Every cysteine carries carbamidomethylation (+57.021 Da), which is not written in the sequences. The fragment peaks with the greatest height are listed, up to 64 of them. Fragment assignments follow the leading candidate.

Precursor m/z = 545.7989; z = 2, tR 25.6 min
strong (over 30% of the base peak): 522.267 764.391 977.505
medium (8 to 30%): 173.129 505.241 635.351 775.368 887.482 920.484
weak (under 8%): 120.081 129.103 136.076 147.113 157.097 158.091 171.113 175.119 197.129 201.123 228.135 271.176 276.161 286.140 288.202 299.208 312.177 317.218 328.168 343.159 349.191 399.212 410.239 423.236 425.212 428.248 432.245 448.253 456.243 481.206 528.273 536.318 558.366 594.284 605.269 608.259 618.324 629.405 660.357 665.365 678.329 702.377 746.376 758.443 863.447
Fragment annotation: 129.103 is internal GV-CO, 136.076 is Imm-Y, 157.097 is internal GV, 158.091 is y1-NH3, 171.113 is b2, 175.119 is y1, 228.135 is b3, 286.140 is internal GVE, 343.159 is internal GGVE, 425.212 is y3, 428.248 is a5, 456.243 is b5, 505.241 is y4-NH3, 522.267 is y4, 618.324 is y5-NH3, 635.351 is y5, 746.376 is y6-H2O, 764.391 is y6, 920.484 is y8, 977.505 is y9
What it could be:
- IGGVELPSYR	0.99
Mods: none; Elemental formula: C49H79N13O15; Precursor error: +1.3 ppm; Residues the ladder does not order: S8-Y9

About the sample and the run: The material is from Polytomella sp. SAG 198.80. Experimental condition: strain: SAG 198.80; material: cells; medium: HBP medium with butyrate (1 gC/L); time: exponential growth phase. Digestion enzyme: trypsin. The mass spectrometer used for acquisition was Q Exactive HF.